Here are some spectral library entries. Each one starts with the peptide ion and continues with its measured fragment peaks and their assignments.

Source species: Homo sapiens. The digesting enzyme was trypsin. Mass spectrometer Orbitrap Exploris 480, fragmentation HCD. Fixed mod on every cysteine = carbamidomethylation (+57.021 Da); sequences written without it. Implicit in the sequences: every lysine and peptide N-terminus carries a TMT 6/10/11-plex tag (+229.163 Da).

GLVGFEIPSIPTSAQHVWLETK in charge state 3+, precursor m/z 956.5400
	110.0715 40 <H immonium>
	138.0551 20
	167.1583 16
	185.0940 19 <internal PS>
	227.8405 24
	230.1715 35 <intact tag>
	230.5192 18
	253.8084 15
	276.1977 15
	309.9258 15
	340.3348 17
	376.2740 27 <y1>
	477.3286 21 <y2>
	499.3416 25 <b3>
	606.3698 27 <y3>
	652.4072 16
	693.3725 22
	703.4360 27 <b5>
	719.4550 31 <y4>
	752.9036 21
	832.4734 92 <b6>
	905.5295 100 <y5>
	945.5633 70 <b7>
	1141.6466 21 <y7>
	1159.5659 19
	1242.7505 34 <b10>
Est. probability: 0.99

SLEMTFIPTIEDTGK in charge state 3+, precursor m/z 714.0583
	110.0711 26
	120.0806 100 <F immonium>
	120.0906 9
	122.9624 5
	136.0763 12
	150.6438 6
	167.0805 6
	171.1131 18 <internal PT-CO>
	181.0976 19 <internal PT-H2O>
	185.0931 6
	187.1438 9 <internal TI-CO>
	193.7272 5
	199.1077 25 <internal PT>
	211.1448 7 <internal IP>
	215.1402 8 <internal TI>
	227.8537 8
	230.1695 56 <intact tag>
	248.1801 20
	284.1228 7
	294.1824 10 <internal IPT-H2O>
	312.1919 6 <internal IPT>
	317.2025 12 <b1>
	330.2677 7
	376.2765 41 <y1>
	387.2085 8
	419.5904 5
	428.2675 7
	430.2888 15 <b2>
	433.2966 34 <y2>
	473.3299 9
	489.3558 6
	505.3192 9
	531.3240 6
	534.3412 41 <y3>
	559.3250 34 <b3>
	632.3679 8
	649.3729 30 <y4>
	682.8857 7
	690.3684 37 <b4>
	747.4001 9
	760.4009 8 <y5-H2O>
	761.3896 6 <y5-NH3>
	762.3717 9
	763.4232 10 <a5>
	773.3964 40 <b5-H2O>
	778.4168 33 <y5>
	779.4088 13
	791.4155 72 <b5>
	891.4987 14 <y6>
	910.4827 17
	920.4801 18 <b6-H2O>
	938.4838 53 <b6>
	992.5510 10 <y7>
	1051.5759 24 <b7>
	1052.5662 9
	1053.5614 11
	1072.6373 6
	1089.5968 33 <y8>
	1272.7306 14
Est. probability: 0.99

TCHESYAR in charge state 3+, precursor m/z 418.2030
	110.0712 100 <H immonium>
	112.0869 3 <R-NH3 immonium>
	114.0659 4
	115.0869 3
	116.0166 4
	116.0707 3
	133.0428 4 <C(cam) immonium>
	136.0756 11 <Y immonium>
	158.0924 8 <y1-NH3>
	173.1498 1
	175.1189 24 <y1>
	176.1594 2
	179.0932 2
	199.0719 1
	223.1076 7 <internal SY-CO>
	229.1295 10 <y2-NH3>
	230.1700 9 <intact tag>
	235.1080 2 <internal YA>
	246.1561 5 <y2>
	251.1019 4 <internal SY>
	253.0750 2
	255.1550 4
	267.1101 2 <internal HE>
	269.1518 2
	272.1713 5
	278.1506 1
	287.1933 2
	289.2071 1
	292.1462 2
	300.6597 49
	303.2231 4 <a1>
	313.2078 1
	314.6572 6 <b3 2+>
	317.2022 5
	331.2169 16 <b1>
	336.5264 1
	348.2444 6
	362.1346 3
	363.6711 2
	365.1800 2
	379.1790 6 <b4 2+>
	381.6780 2 <y6 2+>
	386.2235 2
	392.1914 3 <y3-NH3>
	400.2396 6
	402.2464 2
	409.2185 7 <y3>
	412.5331 1
	413.6880 3 <b5-H2O 2+>
	422.6958 2 <b5 2+>
	432.2294 2
	447.2178 3
	463.2532 16 <a2>
	473.2416 4 <b2-H2O>
	479.2271 1 <y4-NH3>
	491.2483 36 <b2>
	496.2510 34 <y4>
	503.2917 1
	600.3146 5 <a3>
	607.2830 10 <y5-H2O>
	625.2934 25 <y5>
	628.3082 6 <b3>
	635.2773 1
	762.3539 3 <y6>
Est. probability: 0.99

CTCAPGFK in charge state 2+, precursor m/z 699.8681
	110.0713 3
	120.0807 2 <F immonium>
	173.1492 4
	175.1560 3
	176.1599 5
	186.1521 1
	188.1591 6
	227.8571 1
	229.1670 3
	230.1700 58 <intact tag>
	248.1801 5
	262.0859 2 <internal TC>
	273.2122 1
	362.2055 15 <a1>
	376.2759 22 <y1>
	390.2002 24 <b1>
	447.2216 2
	448.2508 1
	463.2535 9 <a2>
	491.2484 12 <b2>
	519.2916 4
	520.2889 7
	522.2999 5
	523.3370 7
	560.2699 6
	580.3652 10 <y3>
	589.2764 2
	590.3390 1
	591.3284 2
	603.3132 1
	607.2535 3
	623.2816 17 <a3>
	631.3060 5
	631.4177 1
	633.2623 2 <b3-H2O>
	645.3514 2
	650.2800 3
	651.2787 42 <b3>
	654.3601 3
	676.4236 5
	677.4180 100 <y4>
	677.8566 4
	690.8624 4 <p-H2O 2+>
	694.3206 25 <a4>
	721.3149 2
	722.3156 45 <b4>
	748.4559 20 <y5>
	819.3737 2 <b5>
	876.3843 8 <b6>
	908.4824 11 <y6>
	995.4598 8 <a7>
	1009.5311 18 <y7>
	1010.5193 3
	1023.4529 9 <b7>
	1041.4504 4
	1084.4744 1
	1169.5587 13
	1223.5934 3
	1225.5814 1
	1226.5897 2
	1240.6002 22
	1241.6016 47
	1243.6073 24
	1244.6068 29
Est. probability: 0.99

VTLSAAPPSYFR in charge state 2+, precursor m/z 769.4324
	110.0712 21
	112.0869 4 <R-NH3 immonium>
	120.0807 18 <F immonium>
	136.0756 13 <Y immonium>
	158.0921 7 <y1-NH3>
	173.1493 4
	175.1188 29 <y1>
	176.1597 4
	188.1597 5
	227.8532 4
	230.1700 100 <intact tag>
	248.1823 5
	264.1351 4 <internal PPS-H2O>
	282.1462 8 <internal PPS>
	301.2437 37 <a1>
	305.1602 7 <y2-NH3>
	329.2388 30 <b1>
	342.2214 4
	343.2543 5
	376.2756 13
	386.2552 4
	402.2953 6 <a2>
	417.2145 6
	430.2864 29 <b2>
	445.2093 5 <internal PPSY>
	499.3388 5
	505.3169 4
	515.3771 6 <a3>
	519.8134 5
	543.3705 18 <b3>
	592.2687 5
	609.3018 7
	610.2903 5
	612.3935 6 <b4-H2O>
	630.4010 28 <b4>
	652.3134 5 <y5-NH3>
	669.3354 7 <y5>
	673.4483 6 <a5>
	683.4287 7 <b5-H2O>
	701.4387 43 <b5>
	706.3568 17
	744.4904 6
	749.3618 42 <y6-NH3>
	754.4415 6
	760.4341 9 <p-H2O 2+>
	766.3889 39 <y6>
	772.4756 67 <b6>
	828.5446 7
	837.4341 14
	908.4644 14 <y8>
	995.4927 34 <y9>
	1053.0807 6
	1053.5956 6
	1108.5709 23 <y10>
	1165.6188 5
	1191.5919 4
	1209.6252 54 <y11>
	1308.6904 16
	1363.7222 5
	1365.7292 5
	1379.7312 23
	1380.7322 51
	1382.7377 31
	1383.7404 33
Est. probability: 0.99